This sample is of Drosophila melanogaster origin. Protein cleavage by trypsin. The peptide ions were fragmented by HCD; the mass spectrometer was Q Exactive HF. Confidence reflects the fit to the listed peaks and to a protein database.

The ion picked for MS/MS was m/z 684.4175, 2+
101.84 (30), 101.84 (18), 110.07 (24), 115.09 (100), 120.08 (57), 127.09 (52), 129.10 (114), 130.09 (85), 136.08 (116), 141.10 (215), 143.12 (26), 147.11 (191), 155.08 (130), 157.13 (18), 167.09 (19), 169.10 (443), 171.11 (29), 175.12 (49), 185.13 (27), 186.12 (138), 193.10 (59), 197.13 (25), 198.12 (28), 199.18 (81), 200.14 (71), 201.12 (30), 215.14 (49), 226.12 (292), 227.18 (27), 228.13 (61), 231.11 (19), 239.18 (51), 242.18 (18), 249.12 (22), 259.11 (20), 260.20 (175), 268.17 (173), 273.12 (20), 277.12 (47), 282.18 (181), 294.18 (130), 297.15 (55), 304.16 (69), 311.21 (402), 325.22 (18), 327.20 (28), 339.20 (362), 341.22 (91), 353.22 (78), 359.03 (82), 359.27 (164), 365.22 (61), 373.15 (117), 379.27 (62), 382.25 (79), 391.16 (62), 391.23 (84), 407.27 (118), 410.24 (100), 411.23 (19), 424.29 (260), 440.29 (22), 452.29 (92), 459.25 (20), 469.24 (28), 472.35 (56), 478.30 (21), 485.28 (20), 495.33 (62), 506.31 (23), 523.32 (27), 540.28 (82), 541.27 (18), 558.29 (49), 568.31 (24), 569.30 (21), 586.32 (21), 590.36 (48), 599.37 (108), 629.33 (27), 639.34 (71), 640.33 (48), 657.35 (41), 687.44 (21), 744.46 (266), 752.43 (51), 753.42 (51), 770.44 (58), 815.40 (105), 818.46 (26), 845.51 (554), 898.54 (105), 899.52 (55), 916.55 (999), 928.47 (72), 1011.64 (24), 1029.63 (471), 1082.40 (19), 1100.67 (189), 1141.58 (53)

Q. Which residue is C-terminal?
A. Lysine (K)

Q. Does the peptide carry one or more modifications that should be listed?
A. Nope.

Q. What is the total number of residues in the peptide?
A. Length: 14 residues.

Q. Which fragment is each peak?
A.
147.11 y1 +K
260.20 y2 +L
359.27 y3 +V
472.35 y4 +I
687.44 y6 +NT
744.46 y7 +G
845.51 y8 +T
916.55 y9 +A
1029.63 y10 +L
1100.67 y11 +A
599.37 y12++ +P
171.11 b2 +LG
268.17 b3 +P
339.20 b4 +A
452.29 b5 +L
523.32 b6 +A
129.10 y1-H2O
130.09 y1-NH3
242.18 y2-H2O
898.54 y9-H2O
899.52 y9-NH3
506.31 y10-H2O++
590.36 y12-H2O++
143.12 a2
311.21 a4
424.29 a5
495.33 a6
127.09 internal-GP-CO
141.10 internal-PA-CO
155.08 internal-GP
157.13 internal-AL-CO
169.10 internal-PA
185.13 internal-AL
197.13 internal-TI-H2O
215.14 internal-TI
226.12 internal-GPA
273.12 internal-TGN
282.18 internal-PAL
353.22 internal-PALA

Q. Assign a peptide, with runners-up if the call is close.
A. LGPALATGNTIVLK
Match confidence: secure, 99%

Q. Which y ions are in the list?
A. y1, y2, y3, y4, y6, y7, y8, y9, y10, y11 and y12.